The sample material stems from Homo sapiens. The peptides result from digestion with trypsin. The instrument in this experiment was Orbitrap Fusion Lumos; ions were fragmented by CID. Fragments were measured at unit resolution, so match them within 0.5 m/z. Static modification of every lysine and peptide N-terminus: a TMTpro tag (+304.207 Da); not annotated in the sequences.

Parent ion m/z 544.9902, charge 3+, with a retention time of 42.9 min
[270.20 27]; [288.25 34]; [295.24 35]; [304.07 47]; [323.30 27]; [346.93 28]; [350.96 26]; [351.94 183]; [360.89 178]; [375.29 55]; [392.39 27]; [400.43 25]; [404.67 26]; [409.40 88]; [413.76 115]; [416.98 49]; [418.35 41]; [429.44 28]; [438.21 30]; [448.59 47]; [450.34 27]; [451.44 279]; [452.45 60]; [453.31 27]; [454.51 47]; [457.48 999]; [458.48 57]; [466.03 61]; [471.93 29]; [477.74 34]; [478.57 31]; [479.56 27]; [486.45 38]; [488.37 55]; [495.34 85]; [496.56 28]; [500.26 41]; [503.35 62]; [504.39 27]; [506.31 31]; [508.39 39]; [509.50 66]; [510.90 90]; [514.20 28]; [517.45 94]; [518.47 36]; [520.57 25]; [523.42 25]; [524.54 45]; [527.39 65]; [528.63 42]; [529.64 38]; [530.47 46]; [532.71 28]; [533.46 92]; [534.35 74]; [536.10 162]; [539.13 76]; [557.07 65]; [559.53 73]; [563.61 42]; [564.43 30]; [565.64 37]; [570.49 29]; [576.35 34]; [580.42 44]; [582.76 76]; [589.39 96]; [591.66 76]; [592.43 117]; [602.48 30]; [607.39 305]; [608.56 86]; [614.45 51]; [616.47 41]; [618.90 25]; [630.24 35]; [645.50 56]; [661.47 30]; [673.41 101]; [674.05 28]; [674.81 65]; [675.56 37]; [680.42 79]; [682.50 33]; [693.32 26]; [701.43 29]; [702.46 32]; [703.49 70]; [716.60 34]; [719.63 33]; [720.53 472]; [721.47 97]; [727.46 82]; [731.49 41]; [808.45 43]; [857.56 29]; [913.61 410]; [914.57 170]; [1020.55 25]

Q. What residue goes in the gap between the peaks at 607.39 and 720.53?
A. Taking the difference yields 113.14, in agreement with leucine or isoleucine (L/I), residue mass 113.08.

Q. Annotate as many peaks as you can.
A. 288.25 y2; 360.89 b4++; 375.29 y3; 392.39 b1; 457.48 y8++; 503.35 y4; 504.39 y4 iso1; 506.31 b2; 589.39 b3-H2O; 607.39 b3; 608.56 b3 iso1; 616.47 y5; 673.41 b10++; 720.53 b4; 721.47 b4 iso1; 913.61 y8; 914.57 y8 iso1

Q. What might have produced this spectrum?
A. {"SNTLPISLQSIR": 0.99}

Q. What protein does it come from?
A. Leucine-rich PPR motif-containing protein, mitochondrial (LRPPRC, P42704), residues 530 to 541.